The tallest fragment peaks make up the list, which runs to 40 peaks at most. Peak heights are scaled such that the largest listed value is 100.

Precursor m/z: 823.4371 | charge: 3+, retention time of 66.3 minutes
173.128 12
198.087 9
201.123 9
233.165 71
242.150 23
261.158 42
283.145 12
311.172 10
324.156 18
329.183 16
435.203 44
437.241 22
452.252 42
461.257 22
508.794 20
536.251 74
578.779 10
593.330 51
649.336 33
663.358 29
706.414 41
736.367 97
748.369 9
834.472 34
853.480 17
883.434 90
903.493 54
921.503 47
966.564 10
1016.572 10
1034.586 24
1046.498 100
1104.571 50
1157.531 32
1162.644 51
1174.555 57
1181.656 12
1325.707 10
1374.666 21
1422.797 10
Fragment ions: {"y3": 435.203, "y4": 536.251, "y5": 649.336, "y6": 736.367, "y7": 883.434, "y8": 1046.498, "y9": 1174.555, "y11": 1374.666, "y19²⁺": 1104.571, "b2": 261.158, "b8": 853.480, "b9": 966.564, "b11": 1181.656, "b13": 1422.797, "y9-NH3": 1157.531, "y9-H2O²⁺": 578.779, "a2": 233.165, "int(SL-CO)": 173.128, "int(SL)": 201.123, "int(LQ)": 242.150, "int(LQS-H2O)": 311.172, "int(PPE)": 324.156, "int(LQS)": 329.183, "int(IPPE)": 437.241, "int(PPEIGV)": 593.330}
Best hit: FIPPEIGVLQSLQYFSITC(+71.04)NK (70%)
Observed mass: 2467.289 Da

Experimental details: Source organism: Homo sapiens. Conditions of this sample: strain: HEK-293T; material: cells; genotype: Flag empty vector; treatment: anti-Flag immunoprecipitation; time: 48 h after transfection; extract: Flag M2-agarose pull-down, SDS-PAGE. The peptides result from digestion with trypsin. Instrument and fragmentation method: Orbitrap Fusion Lumos, HCD.